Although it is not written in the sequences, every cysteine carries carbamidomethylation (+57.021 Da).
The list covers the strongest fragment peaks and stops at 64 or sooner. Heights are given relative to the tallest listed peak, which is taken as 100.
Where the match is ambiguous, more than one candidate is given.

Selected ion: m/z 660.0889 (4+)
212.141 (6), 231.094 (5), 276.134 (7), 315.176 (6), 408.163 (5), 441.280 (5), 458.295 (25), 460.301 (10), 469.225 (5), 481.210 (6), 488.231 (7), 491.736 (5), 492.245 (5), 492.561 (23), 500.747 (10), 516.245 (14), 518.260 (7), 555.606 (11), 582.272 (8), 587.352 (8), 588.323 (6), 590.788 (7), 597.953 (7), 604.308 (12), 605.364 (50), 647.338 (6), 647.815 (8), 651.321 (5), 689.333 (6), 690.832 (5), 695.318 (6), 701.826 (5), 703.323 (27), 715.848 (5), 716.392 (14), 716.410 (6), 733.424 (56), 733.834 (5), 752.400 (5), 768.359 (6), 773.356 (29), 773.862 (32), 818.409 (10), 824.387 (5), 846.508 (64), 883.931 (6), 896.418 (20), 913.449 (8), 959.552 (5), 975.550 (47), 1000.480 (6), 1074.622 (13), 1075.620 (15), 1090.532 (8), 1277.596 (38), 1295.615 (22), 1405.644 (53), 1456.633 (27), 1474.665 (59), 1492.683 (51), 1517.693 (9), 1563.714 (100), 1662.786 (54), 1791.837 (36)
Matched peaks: 458.295: y4, 605.364: y5, 733.424: y6, 846.508: y7, 975.550: y8, 1074.622: y9, 604.308: b5, 913.449: b8, 1000.480: b9, 500.747: b9++, 582.272: b10++, 1277.596: b11, 1405.644: b12, 703.323: b12++, 469.225: b12+++, 1492.683: b13, 1563.714: b14, 1662.786: b15, 1791.837: b16, 896.418: b16++, 597.953: b16+++, 1090.532: b19++, 587.352: y5-H2O, 716.392: y6-NH3, 491.736: b9-H2O++, 1474.665: b13-H2O, 773.356: b14-H2O++, 773.862: b14-NH3++, 276.134: internal-QF, 518.260: internal-ELQF, 1075.620: y9 iso1
Plausible peptides: {"KQFAEATHSYNQSAVELQFPTIK": "99%"}
Error: +1.1 ppm; Backbone bonds with an ion: 13 of 22; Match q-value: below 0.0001; Source protein: Outer membrane protein TolC (SAMN05444388_104238, A0A1M5MND3); Protein positions: 388-410; Taxon: Flavobacterium johnsoniae

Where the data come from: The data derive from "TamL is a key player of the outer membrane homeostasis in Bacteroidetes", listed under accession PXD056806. The material is from Flavobacterium johnsoniae. Proteolysis was carried out with trypsin. Instrument used: timsTOF Pro.